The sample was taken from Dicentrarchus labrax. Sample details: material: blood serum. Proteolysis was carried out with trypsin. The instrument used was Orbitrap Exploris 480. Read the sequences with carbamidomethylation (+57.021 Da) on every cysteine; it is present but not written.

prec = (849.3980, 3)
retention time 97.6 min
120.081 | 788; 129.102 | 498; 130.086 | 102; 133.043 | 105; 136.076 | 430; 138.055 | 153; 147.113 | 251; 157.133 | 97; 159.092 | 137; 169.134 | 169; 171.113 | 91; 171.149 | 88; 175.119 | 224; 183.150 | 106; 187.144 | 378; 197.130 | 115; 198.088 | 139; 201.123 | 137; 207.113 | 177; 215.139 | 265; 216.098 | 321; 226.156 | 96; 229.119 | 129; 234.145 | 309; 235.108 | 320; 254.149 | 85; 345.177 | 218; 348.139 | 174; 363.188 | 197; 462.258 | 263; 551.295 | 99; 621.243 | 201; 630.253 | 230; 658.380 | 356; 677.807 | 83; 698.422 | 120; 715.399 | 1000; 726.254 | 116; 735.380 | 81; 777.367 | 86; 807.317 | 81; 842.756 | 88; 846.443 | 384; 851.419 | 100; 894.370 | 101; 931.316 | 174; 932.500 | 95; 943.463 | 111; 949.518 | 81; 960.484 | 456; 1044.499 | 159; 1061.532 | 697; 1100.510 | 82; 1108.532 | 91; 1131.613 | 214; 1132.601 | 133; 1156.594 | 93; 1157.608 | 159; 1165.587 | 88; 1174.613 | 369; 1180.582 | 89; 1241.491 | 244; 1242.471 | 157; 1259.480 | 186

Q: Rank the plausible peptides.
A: FSMSSEM(+15.99)DLNTLLTNMGPVVESK, probability 0.95

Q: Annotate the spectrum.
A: [(147.113, "y1"), (234.145, "y2"), (363.188, "y3"), (462.258, "y4"), (658.380, "y6"), (715.399, "y7"), (846.443, "y8"), (960.484, "y9"), (1061.532, "y10"), (1174.613, "y11"), (235.108, "b2"), (931.316, "b8"), (129.102, "y1-H2O"), (130.086, "y1-NH3"), (345.177, "y3-H2O"), (943.463, "y9-NH3"), (1044.499, "y10-NH3"), (1156.594, "y11-H2O"), (348.139, "b3-H2O"), (1241.491, "b11-H2O"), (1242.471, "b11-NH3"), (207.113, "a2"), (169.134, "int(PV-CO)"), (187.144, "int(TL-CO)"), (197.130, "int(PV)"), (198.088, "int(NT-H2O)"), (201.123, "int(DL-CO)"), (215.139, "int(TL)"), (216.098, "int(NT)"), (229.119, "int(DL)"), (254.149, "int(GPV)"), (120.081, "imm F")]

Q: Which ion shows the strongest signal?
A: The identity of the m/z 715.399 peak is y7: the last 7 residues (GPVVESK), charge 1+.

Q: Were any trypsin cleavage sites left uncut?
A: No.

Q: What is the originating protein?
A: Angiotensinogen (agt, A0A8C4E112), residues 361 to 383.